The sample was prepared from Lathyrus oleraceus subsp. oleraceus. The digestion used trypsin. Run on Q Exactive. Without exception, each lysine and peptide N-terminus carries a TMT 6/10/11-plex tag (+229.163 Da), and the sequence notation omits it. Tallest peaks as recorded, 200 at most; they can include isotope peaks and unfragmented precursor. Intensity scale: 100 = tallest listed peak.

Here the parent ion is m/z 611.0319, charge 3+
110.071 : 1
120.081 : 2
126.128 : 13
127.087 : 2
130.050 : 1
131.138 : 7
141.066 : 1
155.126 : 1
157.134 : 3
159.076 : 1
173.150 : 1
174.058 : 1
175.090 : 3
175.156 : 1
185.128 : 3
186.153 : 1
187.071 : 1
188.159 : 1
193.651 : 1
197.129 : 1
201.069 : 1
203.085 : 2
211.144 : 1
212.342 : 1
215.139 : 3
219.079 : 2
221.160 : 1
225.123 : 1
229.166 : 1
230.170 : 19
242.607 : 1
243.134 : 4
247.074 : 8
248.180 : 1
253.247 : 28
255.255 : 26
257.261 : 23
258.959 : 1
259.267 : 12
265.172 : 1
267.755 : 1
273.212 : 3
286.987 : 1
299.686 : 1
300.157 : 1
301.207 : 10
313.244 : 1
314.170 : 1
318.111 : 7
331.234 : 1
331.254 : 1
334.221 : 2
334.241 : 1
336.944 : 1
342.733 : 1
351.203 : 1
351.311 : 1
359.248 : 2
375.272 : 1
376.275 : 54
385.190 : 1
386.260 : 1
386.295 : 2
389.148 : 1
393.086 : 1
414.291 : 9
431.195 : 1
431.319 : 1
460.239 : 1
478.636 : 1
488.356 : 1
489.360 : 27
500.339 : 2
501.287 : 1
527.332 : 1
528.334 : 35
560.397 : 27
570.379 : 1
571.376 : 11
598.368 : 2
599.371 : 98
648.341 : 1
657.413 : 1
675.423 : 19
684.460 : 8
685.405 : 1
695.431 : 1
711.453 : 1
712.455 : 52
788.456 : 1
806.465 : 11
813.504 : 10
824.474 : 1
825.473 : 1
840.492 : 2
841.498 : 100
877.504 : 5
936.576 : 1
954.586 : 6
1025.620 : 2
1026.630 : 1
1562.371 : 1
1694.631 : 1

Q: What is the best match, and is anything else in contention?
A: AINALELAMDAIK
Reliability: high, 99%

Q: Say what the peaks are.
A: 841.498 = b6+; 599.371 = b4+; 376.275 = y1+; 712.455 = b5+; 528.334 = b3+; 489.360 = y2+; 560.397 = y3+; 230.170 = tag ion; 675.423 = y4+; 126.128 = tag reporter; 571.376 = a4+; 806.465 = y5+; 301.207 = b1+; 813.504 = a6+; 414.291 = b2+; 684.460 = a5+; 247.074 = int MD; 131.138 = tag reporter; 318.111 = int AMD; 954.586 = b7+; 877.504 = y6+; 243.134 = int LE; 185.128 = int AL; 157.134 = int AL-CO; 175.090 = int AM-CO; 215.139 = int LE-CO; 273.212 = a1+; 203.085 = int AM; 386.295 = a2+; 1025.620 = b8+; 500.339 = a3+; 219.079 = int MD-CO; 359.248 = y1-NH3+; 824.474 = b6-NH3+; 788.456 = y5-H2O+; 657.413 = y4-H2O+; 695.431 = b5-NH3+; 389.148 = int AMDA; 159.076 = int DA-CO; 936.576 = b7-H2O+; 431.195 = int LAMD; 314.170 = int ALE; 187.071 = int DA; 300.157 = int DAI; 225.123 = int LE-H2O; 1026.630 = b8+ isotope; 825.473 = b6-NH3+ isotope

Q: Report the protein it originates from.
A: Acetylornithine deacetylase (KIW84_025080, A0A9D4YHB1, Pisum sativum), residues 230 to 242.

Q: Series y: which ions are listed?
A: y1, y2, y3, y4, y5 and y6.